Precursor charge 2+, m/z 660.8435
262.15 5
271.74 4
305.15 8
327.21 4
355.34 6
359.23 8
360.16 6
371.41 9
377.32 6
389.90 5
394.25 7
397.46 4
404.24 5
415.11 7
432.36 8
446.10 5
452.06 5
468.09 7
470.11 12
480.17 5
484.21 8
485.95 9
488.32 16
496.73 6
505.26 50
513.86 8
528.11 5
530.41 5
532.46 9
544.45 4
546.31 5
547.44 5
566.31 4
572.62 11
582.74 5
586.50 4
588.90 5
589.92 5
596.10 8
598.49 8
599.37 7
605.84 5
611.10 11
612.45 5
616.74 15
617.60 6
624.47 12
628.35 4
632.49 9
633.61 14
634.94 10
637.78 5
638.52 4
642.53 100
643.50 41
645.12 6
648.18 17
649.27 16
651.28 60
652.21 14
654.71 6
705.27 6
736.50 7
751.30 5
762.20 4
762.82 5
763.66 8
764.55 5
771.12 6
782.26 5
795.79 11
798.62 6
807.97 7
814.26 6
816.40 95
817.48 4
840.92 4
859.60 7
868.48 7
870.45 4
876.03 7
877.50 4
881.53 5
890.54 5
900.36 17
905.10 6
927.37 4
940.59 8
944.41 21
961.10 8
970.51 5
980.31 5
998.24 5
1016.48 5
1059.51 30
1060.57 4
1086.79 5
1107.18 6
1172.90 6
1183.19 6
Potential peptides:
  FNDQPTITVGTK - secure
Calculated monoisotopic mass: 1319.6721 Da | Precursor error: +0.2 ppm | Intensity explained: 26% | Residues whose order the peaks leave open: F1-N2, P5-I7, G10-K12
Assignments: 305.15 = y3 | 404.24 = y4 | 505.26 = y5 | 816.40 = y8 | 944.41 = y9 | 1059.51 = y10 | 262.15 = b2 | 1016.48 = b9 | 359.23 = b3-H2O | 900.36 = b8-NH3 | 488.32 = y5-NH3 or b4-NH3 | 817.48 = y8 13C | 1060.57 = y10 13C

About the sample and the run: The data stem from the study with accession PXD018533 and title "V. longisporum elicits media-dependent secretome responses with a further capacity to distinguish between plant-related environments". Material from Verticillium longisporum was analysed. Sample conditions: strain: Vl43; material: culture supernatant (exoproteome); medium: simulated xylem medium; time: 4 days in test medium after 4 days pre-culture. Proteolysis: trypsin. The instrument in this experiment was LTQ Orbitrap Velos; ions were fragmented by CID. Fragment m/z values are accurate only to about 0.5.